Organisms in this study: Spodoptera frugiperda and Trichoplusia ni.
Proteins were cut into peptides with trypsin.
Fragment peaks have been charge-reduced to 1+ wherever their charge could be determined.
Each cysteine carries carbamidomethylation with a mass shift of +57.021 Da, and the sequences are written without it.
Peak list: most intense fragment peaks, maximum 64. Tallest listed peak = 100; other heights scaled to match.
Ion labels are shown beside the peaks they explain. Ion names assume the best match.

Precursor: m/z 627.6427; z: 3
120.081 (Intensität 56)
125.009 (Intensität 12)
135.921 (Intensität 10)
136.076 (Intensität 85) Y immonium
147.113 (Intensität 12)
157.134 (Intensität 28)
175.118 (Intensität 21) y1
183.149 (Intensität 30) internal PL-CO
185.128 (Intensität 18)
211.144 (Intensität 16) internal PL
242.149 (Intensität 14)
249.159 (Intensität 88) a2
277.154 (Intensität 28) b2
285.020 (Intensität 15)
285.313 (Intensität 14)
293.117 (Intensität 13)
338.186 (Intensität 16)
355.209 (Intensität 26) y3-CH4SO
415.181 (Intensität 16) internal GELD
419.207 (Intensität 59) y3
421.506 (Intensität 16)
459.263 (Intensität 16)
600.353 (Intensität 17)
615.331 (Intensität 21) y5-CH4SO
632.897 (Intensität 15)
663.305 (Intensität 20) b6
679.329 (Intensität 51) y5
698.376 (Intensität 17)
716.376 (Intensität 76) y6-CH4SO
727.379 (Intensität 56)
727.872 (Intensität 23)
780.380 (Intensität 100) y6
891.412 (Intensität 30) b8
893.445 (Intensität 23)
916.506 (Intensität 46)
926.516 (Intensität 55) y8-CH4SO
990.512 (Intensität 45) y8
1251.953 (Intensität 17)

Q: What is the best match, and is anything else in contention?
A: LYEAGELDPLTM(ox)LPM(ox)R
P(correct): 0.99